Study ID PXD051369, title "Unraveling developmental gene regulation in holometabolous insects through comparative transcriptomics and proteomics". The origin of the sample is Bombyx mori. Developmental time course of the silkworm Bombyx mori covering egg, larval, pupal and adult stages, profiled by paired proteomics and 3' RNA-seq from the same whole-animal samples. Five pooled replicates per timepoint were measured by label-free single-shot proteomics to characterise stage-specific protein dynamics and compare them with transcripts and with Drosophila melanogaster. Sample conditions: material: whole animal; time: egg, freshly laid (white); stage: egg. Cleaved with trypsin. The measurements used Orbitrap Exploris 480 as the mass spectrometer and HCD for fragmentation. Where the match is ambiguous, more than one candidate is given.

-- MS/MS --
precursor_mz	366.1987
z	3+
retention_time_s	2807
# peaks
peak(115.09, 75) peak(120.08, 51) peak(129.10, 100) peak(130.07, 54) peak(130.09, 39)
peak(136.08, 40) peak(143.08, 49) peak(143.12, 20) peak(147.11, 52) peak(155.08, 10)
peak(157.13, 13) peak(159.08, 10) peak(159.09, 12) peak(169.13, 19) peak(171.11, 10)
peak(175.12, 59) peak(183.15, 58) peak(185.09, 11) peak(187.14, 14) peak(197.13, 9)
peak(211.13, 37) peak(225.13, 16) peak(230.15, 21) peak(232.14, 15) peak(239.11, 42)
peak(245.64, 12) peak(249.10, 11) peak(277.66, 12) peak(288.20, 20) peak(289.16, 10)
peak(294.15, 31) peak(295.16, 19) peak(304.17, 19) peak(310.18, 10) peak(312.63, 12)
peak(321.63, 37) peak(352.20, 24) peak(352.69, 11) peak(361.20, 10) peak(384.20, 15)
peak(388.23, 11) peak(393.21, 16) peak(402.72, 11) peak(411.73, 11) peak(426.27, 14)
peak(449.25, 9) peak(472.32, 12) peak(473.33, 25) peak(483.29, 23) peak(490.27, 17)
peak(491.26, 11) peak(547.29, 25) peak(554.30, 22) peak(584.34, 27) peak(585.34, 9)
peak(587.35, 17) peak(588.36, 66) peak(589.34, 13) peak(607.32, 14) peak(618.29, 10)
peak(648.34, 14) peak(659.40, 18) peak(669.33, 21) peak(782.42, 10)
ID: PITHTGPVM(ox)K
Conf.: 0.99
Formula: C48H81N13O14S; Calculated monoisotopic mass: 1095.5747 Da; Matched intensity: 39%; Taxon: Bombyx mori; Precursor neutral mass: 1095.574 Da; Cleavage: one end was not made by the enzyme; Order not fixed by the main ion series: P1-H4
Peak identities: 147.11 = y1 | 294.15 = y2 | 393.21 = y3 | 490.27 = y4 | 245.64 = y4^2 | 547.29 = y5 | 648.34 = y6 | 449.25 = b4 | 225.13 = b4^2 | 607.32 = b6 | 304.17 = b6^2 | 352.69 = b7^2 | 129.10 = y1-H2O | 130.09 = y1-NH3 | 230.15 = y2-CH4SO | 426.27 = y4-CH4SO | 483.29 = y5-CH4SO | 584.34 = y6-CH4SO | 384.20 = y7-H2O^2 | 491.26 = y9-H2O^2 | 295.16 = b6-H2O^2 | 183.15 = a2 | 352.20 = internal ITH